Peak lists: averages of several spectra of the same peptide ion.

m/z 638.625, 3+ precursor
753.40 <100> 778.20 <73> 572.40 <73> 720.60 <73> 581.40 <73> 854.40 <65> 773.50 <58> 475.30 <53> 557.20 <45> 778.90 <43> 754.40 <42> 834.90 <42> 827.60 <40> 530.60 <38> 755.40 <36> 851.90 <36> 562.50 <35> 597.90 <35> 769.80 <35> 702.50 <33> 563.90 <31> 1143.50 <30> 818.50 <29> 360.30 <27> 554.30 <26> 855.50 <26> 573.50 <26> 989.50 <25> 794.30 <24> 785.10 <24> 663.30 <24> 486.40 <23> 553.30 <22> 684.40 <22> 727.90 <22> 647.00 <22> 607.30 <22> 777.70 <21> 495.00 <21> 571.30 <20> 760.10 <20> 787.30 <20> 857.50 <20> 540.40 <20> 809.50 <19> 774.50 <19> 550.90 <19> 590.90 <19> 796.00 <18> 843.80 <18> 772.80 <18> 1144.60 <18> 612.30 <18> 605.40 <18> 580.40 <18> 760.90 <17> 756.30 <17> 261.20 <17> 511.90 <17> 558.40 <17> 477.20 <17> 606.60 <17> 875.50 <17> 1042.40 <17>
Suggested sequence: QVIDDMATDATMFDVNK, high, 99%
PTMs: none; Elemental formula: C80H128N20O30S2; Intensity explained: 55%; Bonds covered: 11 of 16; Taxon: Escherichia coli
Fragment matches: 261.20 (y2) | 360.30 (y3) | 475.30 (y4) | 486.40 (b9-H2O^2) | 511.90 (y9-H2O^2) | 530.60 (b10^2) | 553.30 (b5-H2O) | 554.30 (b5-NH3) | 571.30 (b5 or y10^2) | 572.40 (b11-H2O^2) | 581.40 (b11^2) | 647.00 (b12^2) | 684.40 (b6-H2O) | 702.50 (b6) | 720.60 (b13^2) | 753.40 (y6) | 754.40 (y6 13C) | 773.50 (b7) | 774.50 (b7 13C) | 778.20 (b14^2) | 787.30 (y14^2) | 818.50 (b15-H2O^2) | 827.60 (b15^2) | 843.80 (y15^2) | 854.40 (y7) | 855.50 (y7 13C) | 875.50 (b16-H2O^2) | 989.50 (b9)

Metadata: Derived from Escherichia coli. Fragmentation | CID. Low-resolution MS/MS; allow 0.5 m/z on fragment masses.